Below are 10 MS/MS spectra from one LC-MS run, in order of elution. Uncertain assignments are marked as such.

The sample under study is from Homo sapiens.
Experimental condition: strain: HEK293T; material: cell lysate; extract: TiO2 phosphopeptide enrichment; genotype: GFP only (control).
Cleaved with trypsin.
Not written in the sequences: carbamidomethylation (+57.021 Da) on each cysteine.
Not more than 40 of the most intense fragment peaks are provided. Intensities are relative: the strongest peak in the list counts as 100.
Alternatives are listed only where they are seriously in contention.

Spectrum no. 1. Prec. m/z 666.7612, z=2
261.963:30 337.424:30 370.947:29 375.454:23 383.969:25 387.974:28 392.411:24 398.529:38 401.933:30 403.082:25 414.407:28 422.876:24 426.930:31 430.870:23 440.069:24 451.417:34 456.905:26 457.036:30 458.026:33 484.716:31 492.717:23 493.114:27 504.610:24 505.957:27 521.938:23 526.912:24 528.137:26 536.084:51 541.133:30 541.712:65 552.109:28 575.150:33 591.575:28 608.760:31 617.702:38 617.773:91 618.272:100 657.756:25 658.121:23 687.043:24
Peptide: YSHS[+79.9663]GSSSPDTK (uncertain, 50%) / something else (uncertain, 50%)
Annotation: y10-98^2+ = 492.717, y10^2+ = 541.712, parent-98^2+ = 617.773, parent-98^2+ M+1 = 618.272, parent-18^2+ = 657.756

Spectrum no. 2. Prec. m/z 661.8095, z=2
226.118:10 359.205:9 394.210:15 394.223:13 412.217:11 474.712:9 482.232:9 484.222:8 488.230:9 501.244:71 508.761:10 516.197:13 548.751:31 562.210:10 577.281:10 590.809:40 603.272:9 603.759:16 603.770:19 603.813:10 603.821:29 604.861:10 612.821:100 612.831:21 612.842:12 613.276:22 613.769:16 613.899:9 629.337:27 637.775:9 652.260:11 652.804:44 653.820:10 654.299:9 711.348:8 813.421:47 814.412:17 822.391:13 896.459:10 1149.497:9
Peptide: VQTT[+79.9663]PSKPGGDR (favoured, 80%) / VQT[+79.9663]TPSKPGGDR (outside chance, 5%)
Source protein: Cell division cycle protein 20 homolog (CDC20, Q12834)
Location: 67-78
Annotation under the best match: b4-98 = 412.217, y5-17 = 484.222, y5 = 501.244, y11-18^2+ = 603.272, y11-17^2+ = 603.759, parent-98^2+ = 612.821, y6 = 629.337, parent-18^2+ = 652.804, y8 = 813.421, b7 = 822.391, y9-98 = 896.459

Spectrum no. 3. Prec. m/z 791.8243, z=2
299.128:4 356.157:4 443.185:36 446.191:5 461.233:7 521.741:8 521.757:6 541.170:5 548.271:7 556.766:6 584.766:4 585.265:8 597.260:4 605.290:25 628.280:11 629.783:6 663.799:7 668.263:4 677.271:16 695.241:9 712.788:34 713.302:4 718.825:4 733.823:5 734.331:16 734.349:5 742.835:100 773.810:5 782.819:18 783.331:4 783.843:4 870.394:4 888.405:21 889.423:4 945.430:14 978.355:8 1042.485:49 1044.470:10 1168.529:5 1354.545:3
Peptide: not identified

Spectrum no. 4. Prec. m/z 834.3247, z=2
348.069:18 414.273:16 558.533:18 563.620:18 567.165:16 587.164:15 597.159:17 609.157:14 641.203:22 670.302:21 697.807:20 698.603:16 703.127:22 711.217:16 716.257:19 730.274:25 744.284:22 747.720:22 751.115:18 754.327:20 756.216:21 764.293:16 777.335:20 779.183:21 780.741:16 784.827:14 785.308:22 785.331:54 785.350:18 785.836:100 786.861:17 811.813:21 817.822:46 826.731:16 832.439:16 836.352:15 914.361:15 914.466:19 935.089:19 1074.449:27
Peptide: no reliable match

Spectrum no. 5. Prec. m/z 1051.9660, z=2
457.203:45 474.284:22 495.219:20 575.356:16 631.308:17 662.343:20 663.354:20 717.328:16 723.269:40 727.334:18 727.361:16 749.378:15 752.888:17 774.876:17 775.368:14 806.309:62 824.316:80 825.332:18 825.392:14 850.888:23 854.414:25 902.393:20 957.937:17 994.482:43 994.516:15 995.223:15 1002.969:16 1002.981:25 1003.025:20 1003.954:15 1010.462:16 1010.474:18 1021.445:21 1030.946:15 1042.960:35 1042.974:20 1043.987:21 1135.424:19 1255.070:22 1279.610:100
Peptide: SNVSS[+79.9663]PATPTASSSSSTTPTR (uncertain, 55%) / SNVS[+79.9663]SPATPTASSSSSTTPTR (outside chance, 20%) / S[+79.9663]NVSSPATPTASSSSSTTPTR (outside chance, 15%)
Source protein: TP53-binding protein 1 (TP53BP1, Q12888)
Location: 1631-1651
Annotation under the best match: b5-98 = 457.203, y13-18^2+ = 631.308, y6 = 662.343, b7 = 723.269, y7 = 749.378, y16^2+ = 774.876, b8-18 = 806.309, b8 = 824.316, parent-98^2+ = 1002.981, y10 = 1010.474, parent-18^2+ = 1042.960, y13 = 1279.610

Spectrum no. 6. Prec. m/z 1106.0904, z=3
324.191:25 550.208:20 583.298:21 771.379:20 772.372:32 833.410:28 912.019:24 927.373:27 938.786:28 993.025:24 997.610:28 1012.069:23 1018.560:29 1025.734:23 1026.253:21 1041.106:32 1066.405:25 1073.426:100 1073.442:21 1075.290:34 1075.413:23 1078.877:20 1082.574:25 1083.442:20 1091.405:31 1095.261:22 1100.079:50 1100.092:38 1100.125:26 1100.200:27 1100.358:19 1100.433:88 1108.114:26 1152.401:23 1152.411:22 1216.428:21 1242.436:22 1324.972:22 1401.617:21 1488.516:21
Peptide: not identified

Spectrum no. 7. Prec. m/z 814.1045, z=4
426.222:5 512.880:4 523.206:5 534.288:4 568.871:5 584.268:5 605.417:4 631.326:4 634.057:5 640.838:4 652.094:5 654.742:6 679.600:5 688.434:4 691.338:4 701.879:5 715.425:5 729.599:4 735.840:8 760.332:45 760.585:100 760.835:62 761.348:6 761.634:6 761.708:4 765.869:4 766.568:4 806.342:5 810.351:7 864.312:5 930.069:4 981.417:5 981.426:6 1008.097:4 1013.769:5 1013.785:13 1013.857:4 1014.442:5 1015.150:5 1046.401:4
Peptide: unknown

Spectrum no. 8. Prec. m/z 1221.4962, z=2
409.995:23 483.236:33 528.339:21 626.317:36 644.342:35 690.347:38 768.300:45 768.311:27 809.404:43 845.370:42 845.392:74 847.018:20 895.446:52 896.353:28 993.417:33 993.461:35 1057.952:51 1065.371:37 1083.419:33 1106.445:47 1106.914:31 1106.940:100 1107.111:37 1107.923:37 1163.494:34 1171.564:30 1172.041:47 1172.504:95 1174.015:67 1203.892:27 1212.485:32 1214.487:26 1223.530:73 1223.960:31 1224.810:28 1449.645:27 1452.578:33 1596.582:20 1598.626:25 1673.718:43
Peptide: no peptide assigned

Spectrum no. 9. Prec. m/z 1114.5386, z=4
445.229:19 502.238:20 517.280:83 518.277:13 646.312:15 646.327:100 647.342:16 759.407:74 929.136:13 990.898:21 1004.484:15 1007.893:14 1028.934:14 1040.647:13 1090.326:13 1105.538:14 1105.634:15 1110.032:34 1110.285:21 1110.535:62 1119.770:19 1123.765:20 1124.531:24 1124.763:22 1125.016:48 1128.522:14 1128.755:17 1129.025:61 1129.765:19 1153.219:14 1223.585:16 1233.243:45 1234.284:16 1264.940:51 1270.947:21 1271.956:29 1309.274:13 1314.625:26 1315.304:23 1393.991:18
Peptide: unknown

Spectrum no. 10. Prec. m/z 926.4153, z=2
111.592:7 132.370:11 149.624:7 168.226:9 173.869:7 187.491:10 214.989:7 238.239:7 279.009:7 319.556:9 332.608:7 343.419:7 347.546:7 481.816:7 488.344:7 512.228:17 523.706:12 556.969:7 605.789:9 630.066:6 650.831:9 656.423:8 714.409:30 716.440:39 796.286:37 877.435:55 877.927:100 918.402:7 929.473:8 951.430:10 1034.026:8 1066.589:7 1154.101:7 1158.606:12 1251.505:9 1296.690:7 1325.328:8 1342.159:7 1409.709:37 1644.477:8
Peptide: no peptide assigned